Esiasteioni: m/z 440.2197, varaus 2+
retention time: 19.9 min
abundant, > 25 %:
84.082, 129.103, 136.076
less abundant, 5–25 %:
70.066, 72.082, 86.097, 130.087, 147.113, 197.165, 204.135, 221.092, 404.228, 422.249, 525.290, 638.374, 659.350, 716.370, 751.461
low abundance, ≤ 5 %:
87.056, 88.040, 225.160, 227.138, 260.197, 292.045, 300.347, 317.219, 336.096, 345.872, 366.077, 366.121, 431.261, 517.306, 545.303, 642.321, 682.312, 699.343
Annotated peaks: y1 +K (147.11), y2 +G (204.14), y3 +L (317.22), y4 +N (431.26), y5 +N (545.30), y6 +N (659.35), y7 +G (716.37), b2 +YG (221.09), y1-H2O (129.10), y1-NH3 (130.09), y6-NH3 (642.32), y7-NH3 (699.34), immonium K-NH3 (84.08), immonium L/I (86.10), immonium N (87.06), immonium Y (136.08)
Rank 1: YGNNNLGK
Reliability: near certain
Formula: C37H58N12O13; Calculated mass: 878.4246 Da; Mass error: +0.2 ppm; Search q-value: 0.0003; Neutral mass: 878.425 Da

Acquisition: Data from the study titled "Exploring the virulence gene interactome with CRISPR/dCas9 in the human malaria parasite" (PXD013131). The analysed material came from Plasmodium falciparum 3D7. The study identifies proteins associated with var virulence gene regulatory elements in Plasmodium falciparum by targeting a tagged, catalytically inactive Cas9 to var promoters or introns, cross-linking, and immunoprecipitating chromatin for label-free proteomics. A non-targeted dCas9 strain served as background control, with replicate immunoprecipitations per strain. Formaldehyde cross-linked ring-stage parasites, nuclear chromatin sonicated, anti-HA immunoprecipitation of dCas9-3HA, on-bead trypsin/LysC digestion, C18 StageTip desalting; nanoLC-MS/MS data-dependent label-free on Q Exactive HF-X. Sample details: strain: 3D7. Proteins were proteolysed with trypsin. The instrument was Q Exactive HF-X, and the fragmentation method was HCD.